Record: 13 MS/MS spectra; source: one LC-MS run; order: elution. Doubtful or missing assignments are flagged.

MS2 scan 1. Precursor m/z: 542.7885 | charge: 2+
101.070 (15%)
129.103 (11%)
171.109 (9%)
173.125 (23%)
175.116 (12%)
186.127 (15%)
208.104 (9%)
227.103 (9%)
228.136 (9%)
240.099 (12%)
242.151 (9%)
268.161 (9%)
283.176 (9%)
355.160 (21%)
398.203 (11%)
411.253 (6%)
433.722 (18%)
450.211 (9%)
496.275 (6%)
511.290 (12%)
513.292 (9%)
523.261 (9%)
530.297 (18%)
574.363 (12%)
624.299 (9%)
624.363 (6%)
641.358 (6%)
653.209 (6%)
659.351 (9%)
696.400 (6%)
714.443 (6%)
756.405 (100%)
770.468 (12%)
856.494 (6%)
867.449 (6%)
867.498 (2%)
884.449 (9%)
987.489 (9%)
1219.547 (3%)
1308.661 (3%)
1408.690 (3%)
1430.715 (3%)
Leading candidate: SIQPEQVQR, 0.80
Fragment assignments:
101.070 (15%) "Q immonium"
129.103 (11%) "none"
171.109 (9%) "none"
173.125 (23%) "a2+"
175.116 (12%) "y1+"
186.127 (15%) "none"
208.104 (9%) "none"
227.103 (9%) "none"
228.136 (9%) "none"
240.099 (12%) "none"
242.151 (9%) "none"
268.161 (9%) "none"
283.176 (9%) "none"
355.160 (21%) "internal QPE"
398.203 (11%) "none"
411.253 (6%) "none"
433.722 (18%) "y7-H2O++"
450.211 (9%) "none"
496.275 (6%) "none"
511.290 (12%) "none"
513.292 (9%) "none"
523.261 (9%) "none"
530.297 (18%) "y4+"
574.363 (12%) "none"
624.299 (9%) "none"
624.363 (6%) "none"
641.358 (6%) "none"
653.209 (6%) "none"
659.351 (9%) "y5+"
696.400 (6%) "none"
714.443 (6%) "none"
756.405 (100%) "y6+"
770.468 (12%) "none"
856.494 (6%) "none"
867.449 (6%) "y7-NH3+"
867.498 (2%) "none"
884.449 (9%) "y7+"
987.489 (9%) "none"
1219.547 (3%) "none"
1308.661 (3%) "none"
1408.690 (3%) "none"
1430.715 (3%) "none"

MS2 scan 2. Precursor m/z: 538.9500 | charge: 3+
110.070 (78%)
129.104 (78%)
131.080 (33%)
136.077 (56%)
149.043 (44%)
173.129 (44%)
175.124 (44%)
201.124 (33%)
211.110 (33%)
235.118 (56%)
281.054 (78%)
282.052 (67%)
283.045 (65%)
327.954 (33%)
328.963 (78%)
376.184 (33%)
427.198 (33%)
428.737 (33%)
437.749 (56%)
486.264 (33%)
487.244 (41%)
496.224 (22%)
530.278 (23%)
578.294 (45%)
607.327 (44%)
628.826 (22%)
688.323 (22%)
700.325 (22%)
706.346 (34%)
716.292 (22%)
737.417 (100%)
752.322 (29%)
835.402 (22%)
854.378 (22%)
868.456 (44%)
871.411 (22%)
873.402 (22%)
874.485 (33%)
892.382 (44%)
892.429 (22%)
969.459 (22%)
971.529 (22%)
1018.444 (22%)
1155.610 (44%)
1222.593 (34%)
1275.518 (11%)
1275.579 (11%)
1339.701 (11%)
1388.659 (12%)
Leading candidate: no peptide assigned

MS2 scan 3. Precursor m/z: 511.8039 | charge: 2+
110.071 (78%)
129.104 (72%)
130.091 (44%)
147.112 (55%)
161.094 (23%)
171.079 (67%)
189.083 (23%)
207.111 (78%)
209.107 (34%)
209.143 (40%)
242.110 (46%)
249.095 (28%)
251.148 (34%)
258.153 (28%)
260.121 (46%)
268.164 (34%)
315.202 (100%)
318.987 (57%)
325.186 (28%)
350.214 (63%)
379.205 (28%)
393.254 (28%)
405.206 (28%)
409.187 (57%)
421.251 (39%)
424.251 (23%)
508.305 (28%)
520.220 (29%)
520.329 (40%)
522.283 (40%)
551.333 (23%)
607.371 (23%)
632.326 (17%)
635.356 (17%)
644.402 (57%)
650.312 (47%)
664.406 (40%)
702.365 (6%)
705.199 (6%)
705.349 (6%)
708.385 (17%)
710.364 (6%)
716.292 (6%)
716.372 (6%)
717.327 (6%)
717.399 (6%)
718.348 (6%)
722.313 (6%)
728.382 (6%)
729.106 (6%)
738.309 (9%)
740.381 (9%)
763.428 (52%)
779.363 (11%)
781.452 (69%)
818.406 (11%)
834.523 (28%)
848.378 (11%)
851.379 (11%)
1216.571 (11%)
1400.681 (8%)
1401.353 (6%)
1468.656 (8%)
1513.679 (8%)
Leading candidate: TSAVIHVPAK, 0.90
Modified residues: none
Formula: C46H79N13O13
Bond coverage: 6 of 9
Protein match: CUB domain-containing protein (LOC103351441, A0A5F9C668)
Species: Oryctolagus cuniculus
Fragment assignments:
110.071 (78%) "H immonium"
129.104 (72%) "none"
130.091 (44%) "none"
147.112 (55%) "y1+"
161.094 (23%) "a2+"
171.079 (67%) "b2-H2O+"
189.083 (23%) "none"
207.111 (78%) "none"
209.107 (34%) "none"
209.143 (40%) "none"
242.110 (46%) "b3-H2O+"
249.095 (28%) "none"
251.148 (34%) "none"
258.153 (28%) "none"
260.121 (46%) "b3+"
268.164 (34%) "internal VPA"
315.202 (100%) "y3+"
318.987 (57%) "none"
325.186 (28%) "none"
350.214 (63%) "internal VIH"
379.205 (28%) "none"
393.254 (28%) "none"
405.206 (28%) "none"
409.187 (57%) "none"
421.251 (39%) "internal AVIH"
424.251 (23%) "none"
508.305 (28%) "none"
520.220 (29%) "none"
520.329 (40%) "none"
522.283 (40%) "none"
551.333 (23%) "y5+"
607.371 (23%) "none"
632.326 (17%) "none"
635.356 (17%) "none"
644.402 (57%) "none"
650.312 (47%) "none"
664.406 (40%) "y6+"
702.365 (6%) "none"
705.199 (6%) "none"
705.349 (6%) "none"
708.385 (17%) "none"
710.364 (6%) "none"
716.292 (6%) "none"
716.372 (6%) "none"
717.327 (6%) "none"
717.399 (6%) "none"
718.348 (6%) "none"
722.313 (6%) "none"
728.382 (6%) "none"
729.106 (6%) "none"
738.309 (9%) "none"
740.381 (9%) "none"
763.428 (52%) "none"
779.363 (11%) "none"
781.452 (69%) "none"
818.406 (11%) "none"
834.523 (28%) "y8+"
848.378 (11%) "none"
851.379 (11%) "none"
1216.571 (11%) "none"
1400.681 (8%) "none"
1401.353 (6%) "none"
1468.656 (8%) "none"
1513.679 (8%) "none"

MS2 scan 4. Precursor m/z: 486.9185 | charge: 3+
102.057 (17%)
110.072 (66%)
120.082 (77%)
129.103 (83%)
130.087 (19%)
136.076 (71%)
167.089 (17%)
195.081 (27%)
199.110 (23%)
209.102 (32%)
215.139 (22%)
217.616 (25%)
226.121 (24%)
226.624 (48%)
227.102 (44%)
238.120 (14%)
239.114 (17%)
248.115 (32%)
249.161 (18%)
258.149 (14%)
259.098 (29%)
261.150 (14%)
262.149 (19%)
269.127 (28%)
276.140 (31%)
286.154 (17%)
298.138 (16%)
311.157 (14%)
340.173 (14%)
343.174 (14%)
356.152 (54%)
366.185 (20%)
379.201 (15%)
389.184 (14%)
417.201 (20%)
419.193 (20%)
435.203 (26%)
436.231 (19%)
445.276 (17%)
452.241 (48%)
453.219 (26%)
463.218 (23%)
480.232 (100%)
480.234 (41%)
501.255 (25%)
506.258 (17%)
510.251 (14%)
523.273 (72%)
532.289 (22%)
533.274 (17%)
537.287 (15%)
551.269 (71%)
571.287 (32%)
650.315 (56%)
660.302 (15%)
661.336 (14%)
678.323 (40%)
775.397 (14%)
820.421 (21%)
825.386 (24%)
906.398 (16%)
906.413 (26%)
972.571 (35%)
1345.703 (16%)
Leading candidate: no peptide assigned

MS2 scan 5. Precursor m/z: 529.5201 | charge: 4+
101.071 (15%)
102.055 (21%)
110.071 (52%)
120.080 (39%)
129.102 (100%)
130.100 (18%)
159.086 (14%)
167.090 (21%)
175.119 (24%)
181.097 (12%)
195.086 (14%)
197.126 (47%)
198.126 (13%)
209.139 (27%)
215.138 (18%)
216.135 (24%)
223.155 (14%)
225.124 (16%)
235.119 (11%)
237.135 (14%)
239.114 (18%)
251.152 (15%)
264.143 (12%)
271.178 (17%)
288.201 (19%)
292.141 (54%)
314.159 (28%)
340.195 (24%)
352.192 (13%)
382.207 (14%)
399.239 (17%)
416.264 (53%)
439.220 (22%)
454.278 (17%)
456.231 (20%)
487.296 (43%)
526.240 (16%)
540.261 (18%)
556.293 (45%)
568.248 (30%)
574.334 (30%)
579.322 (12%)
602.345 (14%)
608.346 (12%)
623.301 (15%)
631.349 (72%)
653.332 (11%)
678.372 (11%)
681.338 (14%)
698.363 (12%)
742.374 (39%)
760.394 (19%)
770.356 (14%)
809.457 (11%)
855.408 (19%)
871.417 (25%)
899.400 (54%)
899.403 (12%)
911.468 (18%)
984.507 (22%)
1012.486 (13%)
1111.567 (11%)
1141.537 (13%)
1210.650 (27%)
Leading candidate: no confident match

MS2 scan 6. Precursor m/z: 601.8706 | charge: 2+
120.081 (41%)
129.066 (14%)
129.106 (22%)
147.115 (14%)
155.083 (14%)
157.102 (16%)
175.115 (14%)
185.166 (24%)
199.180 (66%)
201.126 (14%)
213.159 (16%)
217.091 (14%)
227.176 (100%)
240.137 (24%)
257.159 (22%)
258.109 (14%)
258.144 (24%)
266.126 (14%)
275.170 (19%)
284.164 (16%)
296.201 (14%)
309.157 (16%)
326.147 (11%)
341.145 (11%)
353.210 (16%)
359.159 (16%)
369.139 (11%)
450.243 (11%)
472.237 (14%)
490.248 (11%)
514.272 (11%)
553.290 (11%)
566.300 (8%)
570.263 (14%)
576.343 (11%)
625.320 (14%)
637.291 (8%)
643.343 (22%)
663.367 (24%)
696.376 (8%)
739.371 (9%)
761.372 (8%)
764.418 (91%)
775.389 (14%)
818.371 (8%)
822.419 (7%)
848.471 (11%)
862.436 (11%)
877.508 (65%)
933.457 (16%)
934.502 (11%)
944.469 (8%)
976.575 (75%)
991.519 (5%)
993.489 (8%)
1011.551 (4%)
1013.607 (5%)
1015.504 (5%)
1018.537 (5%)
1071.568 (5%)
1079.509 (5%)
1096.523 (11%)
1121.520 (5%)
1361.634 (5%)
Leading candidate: not identified

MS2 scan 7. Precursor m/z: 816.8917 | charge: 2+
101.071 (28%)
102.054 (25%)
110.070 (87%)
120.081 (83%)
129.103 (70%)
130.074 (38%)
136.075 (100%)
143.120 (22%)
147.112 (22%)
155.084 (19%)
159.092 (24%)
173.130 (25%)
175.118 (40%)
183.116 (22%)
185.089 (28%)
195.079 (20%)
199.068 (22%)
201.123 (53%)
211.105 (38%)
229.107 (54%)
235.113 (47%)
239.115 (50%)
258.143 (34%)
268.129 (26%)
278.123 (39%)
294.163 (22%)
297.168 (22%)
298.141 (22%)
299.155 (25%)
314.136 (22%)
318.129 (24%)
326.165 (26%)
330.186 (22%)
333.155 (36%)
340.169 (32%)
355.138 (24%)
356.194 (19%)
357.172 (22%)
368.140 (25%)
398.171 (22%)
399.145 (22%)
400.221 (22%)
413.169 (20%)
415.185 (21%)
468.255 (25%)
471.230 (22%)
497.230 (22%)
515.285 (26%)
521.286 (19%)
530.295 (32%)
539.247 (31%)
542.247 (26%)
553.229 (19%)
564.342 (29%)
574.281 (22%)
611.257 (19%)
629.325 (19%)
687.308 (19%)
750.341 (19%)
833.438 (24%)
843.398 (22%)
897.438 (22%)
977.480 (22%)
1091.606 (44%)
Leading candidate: unknown

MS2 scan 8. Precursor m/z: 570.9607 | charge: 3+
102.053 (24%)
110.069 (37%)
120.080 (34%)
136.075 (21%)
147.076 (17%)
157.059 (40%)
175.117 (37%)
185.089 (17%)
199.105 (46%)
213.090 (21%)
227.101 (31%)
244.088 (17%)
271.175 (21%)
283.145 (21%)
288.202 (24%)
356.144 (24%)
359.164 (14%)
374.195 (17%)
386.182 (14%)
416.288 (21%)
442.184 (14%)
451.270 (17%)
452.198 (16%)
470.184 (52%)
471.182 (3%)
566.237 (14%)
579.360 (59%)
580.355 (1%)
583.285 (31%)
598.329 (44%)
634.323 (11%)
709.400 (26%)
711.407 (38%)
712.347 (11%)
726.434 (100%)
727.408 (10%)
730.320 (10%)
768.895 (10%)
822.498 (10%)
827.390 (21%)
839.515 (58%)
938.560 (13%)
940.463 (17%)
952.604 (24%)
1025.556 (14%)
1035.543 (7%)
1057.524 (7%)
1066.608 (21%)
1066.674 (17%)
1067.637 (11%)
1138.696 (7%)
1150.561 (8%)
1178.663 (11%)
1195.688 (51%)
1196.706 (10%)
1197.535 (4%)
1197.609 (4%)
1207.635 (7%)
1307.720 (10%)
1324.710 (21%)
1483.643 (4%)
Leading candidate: SSDPEENLLFYLRK, 0.99
Modified residues: none
Formula: C77H119N19O25
Bond coverage: 8 of 13
Fragment assignments:
102.053 (24%) "none"
110.069 (37%) "none"
120.080 (34%) "F immonium"
136.075 (21%) "Y immonium"
147.076 (17%) "a2+"
157.059 (40%) "b2-H2O+"
175.117 (37%) "none"
185.089 (17%) "none"
199.105 (46%) "none"
213.090 (21%) "internal DP"
227.101 (31%) "internal PE"
244.088 (17%) "none"
271.175 (21%) "none"
283.145 (21%) "none"
288.202 (24%) "none"
356.144 (24%) "internal PEE"
359.164 (14%) "none"
374.195 (17%) "none"
386.182 (14%) "none"
416.288 (21%) "none"
442.184 (14%) "none"
451.270 (17%) "none"
452.198 (16%) "none"
470.184 (52%) "none"
471.182 (3%) "none"
566.237 (14%) "none"
579.360 (59%) "y4+"
580.355 (1%) "none"
583.285 (31%) "none"
598.329 (44%) "none"
634.323 (11%) "none"
709.400 (26%) "y5-NH3+"
711.407 (38%) "y11++"
712.347 (11%) "none"
726.434 (100%) "y5+"
727.408 (10%) "none"
730.320 (10%) "none"
768.895 (10%) "y12++"
822.498 (10%) "y6-NH3+"
827.390 (21%) "none"
839.515 (58%) "y6+"
938.560 (13%) "none"
940.463 (17%) "none"
952.604 (24%) "y7+"
1025.556 (14%) "none"
1035.543 (7%) "none"
1057.524 (7%) "none"
1066.608 (21%) "none"
1066.674 (17%) "none"
1067.637 (11%) "none"
1138.696 (7%) "none"
1150.561 (8%) "none"
1178.663 (11%) "y9-NH3+"
1195.688 (51%) "y9+"
1196.706 (10%) "none"
1197.535 (4%) "none"
1197.609 (4%) "none"
1207.635 (7%) "none"
1307.720 (10%) "y10-NH3+"
1324.710 (21%) "y10+"
1483.643 (4%) "none"

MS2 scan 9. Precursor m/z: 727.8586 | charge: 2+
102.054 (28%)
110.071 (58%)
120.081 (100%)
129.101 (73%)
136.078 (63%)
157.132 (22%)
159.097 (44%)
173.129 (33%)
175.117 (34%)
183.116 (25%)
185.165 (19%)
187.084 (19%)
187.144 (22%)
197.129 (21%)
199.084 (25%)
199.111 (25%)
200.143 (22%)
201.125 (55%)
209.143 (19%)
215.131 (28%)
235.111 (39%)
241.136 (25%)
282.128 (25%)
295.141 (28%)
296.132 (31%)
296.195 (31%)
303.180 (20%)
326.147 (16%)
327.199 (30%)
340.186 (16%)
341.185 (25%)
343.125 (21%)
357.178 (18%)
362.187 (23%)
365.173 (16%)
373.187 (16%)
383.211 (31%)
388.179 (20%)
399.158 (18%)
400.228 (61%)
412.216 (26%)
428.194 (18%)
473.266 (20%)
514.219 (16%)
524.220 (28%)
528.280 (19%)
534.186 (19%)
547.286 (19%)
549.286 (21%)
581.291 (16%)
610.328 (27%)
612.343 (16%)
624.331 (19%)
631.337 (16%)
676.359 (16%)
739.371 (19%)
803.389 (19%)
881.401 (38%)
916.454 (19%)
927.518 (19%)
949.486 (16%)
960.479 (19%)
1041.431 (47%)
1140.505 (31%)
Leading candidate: TPGAPAGGARGGSEGGR, 0.30
Fragment assignments:
102.054 (28%) "E immonium"
110.071 (58%) "none"
120.081 (100%) "none"
129.101 (73%) "none"
136.078 (63%) "none"
157.132 (22%) "none"
159.097 (44%) "none"
173.129 (33%) "none"
175.117 (34%) "y1+"
183.116 (25%) "none"
185.165 (19%) "none"
187.084 (19%) "none"
187.144 (22%) "none"
197.129 (21%) "none"
199.084 (25%) "none"
199.111 (25%) "b2+"
200.143 (22%) "none"
201.125 (55%) "none"
209.143 (19%) "none"
215.131 (28%) "none"
235.111 (39%) "none"
241.136 (25%) "none"
282.128 (25%) "none"
295.141 (28%) "none"
296.132 (31%) "none"
296.195 (31%) "none"
303.180 (20%) "none"
326.147 (16%) "none"
327.199 (30%) "none"
340.186 (16%) "none"
341.185 (25%) "none"
343.125 (21%) "none"
357.178 (18%) "none"
362.187 (23%) "none"
365.173 (16%) "none"
373.187 (16%) "none"
383.211 (31%) "none"
388.179 (20%) "none"
399.158 (18%) "none"
400.228 (61%) "none"
412.216 (26%) "none"
428.194 (18%) "none"
473.266 (20%) "none"
514.219 (16%) "none"
524.220 (28%) "none"
528.280 (19%) "none"
534.186 (19%) "none"
547.286 (19%) "none"
549.286 (21%) "none"
581.291 (16%) "none"
610.328 (27%) "none"
612.343 (16%) "none"
624.331 (19%) "none"
631.337 (16%) "none"
676.359 (16%) "none"
739.371 (19%) "none"
803.389 (19%) "none"
881.401 (38%) "none"
916.454 (19%) "none"
927.518 (19%) "none"
949.486 (16%) "none"
960.479 (19%) "y11+"
1041.431 (47%) "none"
1140.505 (31%) "none"

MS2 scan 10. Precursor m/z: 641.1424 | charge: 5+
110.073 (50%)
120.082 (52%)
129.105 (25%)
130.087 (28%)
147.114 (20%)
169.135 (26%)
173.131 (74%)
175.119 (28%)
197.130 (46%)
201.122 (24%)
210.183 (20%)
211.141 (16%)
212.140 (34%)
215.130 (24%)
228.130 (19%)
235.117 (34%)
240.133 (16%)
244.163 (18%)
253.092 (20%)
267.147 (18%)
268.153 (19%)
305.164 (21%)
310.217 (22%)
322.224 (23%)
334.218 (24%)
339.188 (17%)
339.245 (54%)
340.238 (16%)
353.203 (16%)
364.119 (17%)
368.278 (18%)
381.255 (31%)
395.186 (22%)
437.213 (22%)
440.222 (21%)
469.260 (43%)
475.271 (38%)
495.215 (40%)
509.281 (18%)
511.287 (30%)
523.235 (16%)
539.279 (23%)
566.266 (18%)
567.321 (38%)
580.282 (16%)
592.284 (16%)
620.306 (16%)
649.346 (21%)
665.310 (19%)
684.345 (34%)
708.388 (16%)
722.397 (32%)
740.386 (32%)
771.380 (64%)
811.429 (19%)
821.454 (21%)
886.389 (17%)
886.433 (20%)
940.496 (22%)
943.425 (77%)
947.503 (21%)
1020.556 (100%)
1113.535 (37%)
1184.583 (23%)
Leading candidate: unknown

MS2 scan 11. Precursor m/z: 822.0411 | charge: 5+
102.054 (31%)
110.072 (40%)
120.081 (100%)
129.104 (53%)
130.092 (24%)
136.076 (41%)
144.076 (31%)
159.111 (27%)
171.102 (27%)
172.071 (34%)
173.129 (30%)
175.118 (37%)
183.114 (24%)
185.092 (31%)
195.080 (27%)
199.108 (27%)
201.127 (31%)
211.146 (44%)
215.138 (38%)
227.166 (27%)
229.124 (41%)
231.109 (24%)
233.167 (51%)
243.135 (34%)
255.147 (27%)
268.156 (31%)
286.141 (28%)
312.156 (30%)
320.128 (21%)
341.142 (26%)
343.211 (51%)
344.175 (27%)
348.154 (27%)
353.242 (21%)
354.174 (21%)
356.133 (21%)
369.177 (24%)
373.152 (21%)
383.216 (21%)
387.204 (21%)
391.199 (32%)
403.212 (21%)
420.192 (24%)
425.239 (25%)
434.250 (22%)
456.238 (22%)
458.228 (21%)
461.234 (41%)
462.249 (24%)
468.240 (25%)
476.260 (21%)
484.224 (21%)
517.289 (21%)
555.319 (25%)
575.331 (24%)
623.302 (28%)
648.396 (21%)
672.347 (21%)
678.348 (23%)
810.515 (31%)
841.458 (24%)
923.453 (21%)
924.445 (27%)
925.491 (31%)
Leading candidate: no reliable match

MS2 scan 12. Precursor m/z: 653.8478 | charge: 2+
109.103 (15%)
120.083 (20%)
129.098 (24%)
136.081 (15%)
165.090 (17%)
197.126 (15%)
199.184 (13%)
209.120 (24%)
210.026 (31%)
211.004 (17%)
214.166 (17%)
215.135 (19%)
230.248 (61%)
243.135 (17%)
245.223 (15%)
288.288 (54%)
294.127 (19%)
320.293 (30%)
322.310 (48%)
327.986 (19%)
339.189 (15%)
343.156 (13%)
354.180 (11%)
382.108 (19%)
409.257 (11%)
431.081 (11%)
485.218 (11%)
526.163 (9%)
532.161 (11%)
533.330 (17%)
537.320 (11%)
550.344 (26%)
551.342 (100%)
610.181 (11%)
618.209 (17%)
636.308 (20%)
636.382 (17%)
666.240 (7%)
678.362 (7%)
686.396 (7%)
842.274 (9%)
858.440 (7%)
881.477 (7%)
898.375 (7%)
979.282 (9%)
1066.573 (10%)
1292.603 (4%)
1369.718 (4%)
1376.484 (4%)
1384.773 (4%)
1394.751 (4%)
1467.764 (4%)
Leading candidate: no reliable match

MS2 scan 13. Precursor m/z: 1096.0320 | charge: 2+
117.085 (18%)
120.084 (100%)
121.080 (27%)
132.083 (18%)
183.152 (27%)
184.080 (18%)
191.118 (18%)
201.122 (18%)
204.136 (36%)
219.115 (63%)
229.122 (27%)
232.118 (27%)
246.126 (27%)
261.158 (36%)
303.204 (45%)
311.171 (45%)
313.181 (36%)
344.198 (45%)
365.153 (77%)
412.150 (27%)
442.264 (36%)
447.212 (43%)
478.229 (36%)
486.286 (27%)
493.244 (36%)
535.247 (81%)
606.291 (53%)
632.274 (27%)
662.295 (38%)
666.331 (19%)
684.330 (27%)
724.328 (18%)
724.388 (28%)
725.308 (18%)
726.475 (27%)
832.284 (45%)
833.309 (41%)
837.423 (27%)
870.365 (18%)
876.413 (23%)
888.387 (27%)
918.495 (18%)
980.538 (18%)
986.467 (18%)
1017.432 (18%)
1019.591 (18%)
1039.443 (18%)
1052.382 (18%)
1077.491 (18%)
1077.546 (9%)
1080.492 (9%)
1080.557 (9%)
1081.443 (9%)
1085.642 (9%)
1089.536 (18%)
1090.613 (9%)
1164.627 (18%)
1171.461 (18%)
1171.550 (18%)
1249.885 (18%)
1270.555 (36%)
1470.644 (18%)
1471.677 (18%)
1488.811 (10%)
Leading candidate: no confident match

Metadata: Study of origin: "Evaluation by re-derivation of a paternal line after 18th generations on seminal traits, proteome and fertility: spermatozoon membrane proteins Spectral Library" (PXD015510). The sample material stems from Oryctolagus cuniculus cuniculus. Pooled sperm membrane protein extracts resolved by 1D SDS-PAGE, 5 gel slices in-gel trypsin digested; nanoLC C18 30-min gradient on TripleTOF 5600, data-dependent acquisition for SWATH spectral library. Sample conditions: strain: paternal line R; material: spermatozoa. For digestion, trypsin was used. Measured on TripleTOF 5600.